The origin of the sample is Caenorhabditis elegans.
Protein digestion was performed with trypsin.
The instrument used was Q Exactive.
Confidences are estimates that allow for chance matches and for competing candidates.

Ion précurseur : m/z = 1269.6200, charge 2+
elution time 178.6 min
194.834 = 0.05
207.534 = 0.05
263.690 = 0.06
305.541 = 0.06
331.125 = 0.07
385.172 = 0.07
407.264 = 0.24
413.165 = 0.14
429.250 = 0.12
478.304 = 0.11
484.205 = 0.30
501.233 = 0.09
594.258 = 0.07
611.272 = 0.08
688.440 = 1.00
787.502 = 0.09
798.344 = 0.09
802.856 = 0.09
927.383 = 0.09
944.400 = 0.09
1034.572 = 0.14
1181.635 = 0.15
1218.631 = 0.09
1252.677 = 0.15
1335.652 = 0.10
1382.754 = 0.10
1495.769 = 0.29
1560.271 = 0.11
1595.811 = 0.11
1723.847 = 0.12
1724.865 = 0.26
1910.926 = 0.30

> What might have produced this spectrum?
{"QSDVAQWEVNEAFSC[+57.0215]VPLAFIK": "secure"}

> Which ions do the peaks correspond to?
331.125 = b3, 407.264 = y3, 413.165 = b4-NH3, 429.250 = int PLAF, 478.304 = y4, 484.205 = b5-NH3, 501.233 = b5, 611.272 = b6-H2O, 688.440 = y6, 787.502 = y7, 798.344 = b7-NH3, 927.383 = b8-NH3, 944.400 = b8, 1034.572 = y9, 1181.635 = y10, 1252.677 = y11, 1495.769 = y13, 1723.847 = y15

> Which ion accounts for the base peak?
The ion at m/z 688.440 is y6, corresponding to the last 6 residues (PLAFIK), charge 1+.

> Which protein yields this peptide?
Acetyl-CoA acetyltransferase homolog, mitochondrial (kat-1, Q22100), residues 324 to 345.

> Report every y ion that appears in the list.
y3, y4, y6, y7, y9, y10, y11, y13 and y15.

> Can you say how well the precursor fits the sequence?
Theoretical m/z 1269.6203; mass error -0.2 ppm.